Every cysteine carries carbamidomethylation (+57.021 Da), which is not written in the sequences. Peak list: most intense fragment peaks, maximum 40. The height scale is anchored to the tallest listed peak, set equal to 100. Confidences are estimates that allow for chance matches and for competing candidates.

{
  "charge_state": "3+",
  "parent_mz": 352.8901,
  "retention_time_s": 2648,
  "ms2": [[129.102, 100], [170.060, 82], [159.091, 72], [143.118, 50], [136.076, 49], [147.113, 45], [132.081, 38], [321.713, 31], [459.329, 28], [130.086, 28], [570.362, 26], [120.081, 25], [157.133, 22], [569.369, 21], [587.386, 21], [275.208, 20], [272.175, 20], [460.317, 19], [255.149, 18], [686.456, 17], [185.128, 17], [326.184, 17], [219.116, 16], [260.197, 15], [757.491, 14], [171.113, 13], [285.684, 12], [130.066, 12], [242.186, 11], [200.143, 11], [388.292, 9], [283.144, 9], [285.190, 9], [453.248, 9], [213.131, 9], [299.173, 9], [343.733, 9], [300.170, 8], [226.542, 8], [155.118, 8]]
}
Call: WLAVQALKK
Reliability: 0.99
Alternative assignments: n/a
PTMs: none | Explained intensity: 46% | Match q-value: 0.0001 | Species: Fervidobacterium pennivorans | Observed mass: 1055.648 Da
Peak annotations: 129.10 (y1-H2O) | 130.09 (y1-NH3) | 147.11 (y1) | 159.09 (imm W) | 272.18 (a2) | 275.21 (y2) | 285.68 (y5-NH3^2+) | 299.17 (internal-AVQ) | 300.17 (b2) | 343.73 (y6^2+) | 388.29 (y3) | 459.33 (y4) | 570.36 (y5-NH3) | 587.39 (y5) | 686.46 (y6) | 757.49 (y7)

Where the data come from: Origin (species): Fervidobacterium pennivorans DSM 9078. The digest was prepared with trypsin. Acquisition was done on Orbitrap Exploris 480.